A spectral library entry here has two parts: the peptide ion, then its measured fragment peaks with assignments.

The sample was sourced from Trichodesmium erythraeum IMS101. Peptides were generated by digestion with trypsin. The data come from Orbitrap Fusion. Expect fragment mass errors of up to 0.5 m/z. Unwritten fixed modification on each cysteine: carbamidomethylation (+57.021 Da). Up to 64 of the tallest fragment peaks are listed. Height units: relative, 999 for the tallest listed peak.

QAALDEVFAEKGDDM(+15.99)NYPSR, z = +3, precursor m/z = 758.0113
128.9 173
129.2 206
155.1 220
172.1 298 a(2)
182.1 192 b(2)-H2O
200.1 219 b(2)
229.1 252
240.1 250
245.1 275 y(2)-NH3
271.1 318 b(3)
300.1 168
344.1 249
358.2 284
359.1 710 y(3)
360.2 214 y(3) isotope
429.2 256
481.2 343 b(5)-H2O
482.2 334
522.3 169 y(4)
568.2 249
599.8 281 y(10) 2+
600.2 231
610.2 424 b(6)-H2O
611.3 284
612.3 162
628.0 210
636.3 180 y(5)
647.4 163
663.4 204
700.3 188 y(12) 2+
709.3 367 b(7)-H2O
710.4 161 b(7)-H2O isotope
711.8 223
719.3 318
720.3 160
731.0 222
741.8 373
742.3 187
760.3 183
773.3 179
773.8 312 y(13) 2+
774.4 162
783.2 187 y(6)
799.3 273
823.3 163 y(14) 2+
834.4 217
856.4 249 b(8)-H2O
857.4 180
913.3 203
927.4 169 b(9)-H2O
928.4 158
945.4 225 b(9)
1006.4 999 b(18) 2+
1007.4 669
1008.3 199
1013.4 174 y(8)
1070.4 590 y(9)
1071.4 400 y(9) isotope
1072.4 259
1134.5 369
1135.5 251
1136.4 192
1263.6 204
1264.5 304
Certainty: 0.99

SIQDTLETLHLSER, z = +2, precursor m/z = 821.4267
129.2 168
136.1 275
173.1 622 a(2)
175.1 398 y(1)
185.1 301
199.1 218
201.2 225 b(2)
227.1 281
244.1 386
284.1 269
312.1 214 b(3)-NH3
326.1 210
327.1 223
329.2 199 b(3)
345.1 225
357.2 179
391.1 409 y(3)
413.2 237
457.2 182
504.2 431 y(4)
527.2 277 b(5)-H2O
545.2 199 b(5)
617.7 217
622.0 183
641.3 859 y(5)
642.3 310 y(5) isotope
644.5 188
670.3 213
671.8 191
674.7 177
700.3 198
703.7 178
712.3 333
712.8 443
713.3 232
718.6 219
725.5 359
754.4 660 y(6)
755.3 319 y(6) isotope
758.3 230
772.4 173
783.9 366
787.8 196
800.4 519
801.5 171
802.4 359
825.9 207
838.2 204
855.5 999 y(7)
856.4 373 y(7) isotope
861.2 201
907.4 252
910.9 196
984.4 965 y(8)
984.7 186
985.5 475
1077.5 192
1097.5 522 y(9)
1098.6 356 y(9) isotope
1198.5 552 y(10)
1199.6 363 y(10) isotope
1313.6 621 y(11)
1314.6 258 y(11) isotope
1442.7 184
Certainty: 0.99